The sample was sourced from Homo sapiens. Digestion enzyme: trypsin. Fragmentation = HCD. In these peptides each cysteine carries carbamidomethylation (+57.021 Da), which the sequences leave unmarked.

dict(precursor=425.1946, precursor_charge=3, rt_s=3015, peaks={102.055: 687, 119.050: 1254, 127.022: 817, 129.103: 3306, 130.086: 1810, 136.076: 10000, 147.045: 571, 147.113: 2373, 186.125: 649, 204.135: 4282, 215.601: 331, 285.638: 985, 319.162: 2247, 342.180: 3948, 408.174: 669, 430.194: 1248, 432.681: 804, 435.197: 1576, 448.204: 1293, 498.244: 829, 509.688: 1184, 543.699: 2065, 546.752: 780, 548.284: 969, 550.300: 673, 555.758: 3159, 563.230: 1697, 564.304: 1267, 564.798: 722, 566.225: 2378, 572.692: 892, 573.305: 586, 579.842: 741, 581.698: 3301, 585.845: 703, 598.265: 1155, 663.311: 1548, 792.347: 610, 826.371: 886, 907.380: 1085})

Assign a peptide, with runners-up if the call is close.
YDRYLDEN(deam)GK (99%)

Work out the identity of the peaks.
102.06: imm. E, 129.10: y1-18, 130.09: y1-17, 136.08: imm. Y, 147.11: y1, 186.13: y2-18, 204.14: y2, 215.60: y4-18^2, 319.16: y3, 430.19: y4-18, 435.20: b3, 448.20: y4, 498.24: y8^2, 546.75: y9-18^2, 548.28: internal DRYL, 555.76: y9^2, 563.23: y5, 598.27: b4, 826.37: b6

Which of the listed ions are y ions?
y1, y2, y3, y4, y5, y8 and y9.

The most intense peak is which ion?
At m/z 136.076 the ion is imm. Y, which denotes the immonium ion of tyrosine.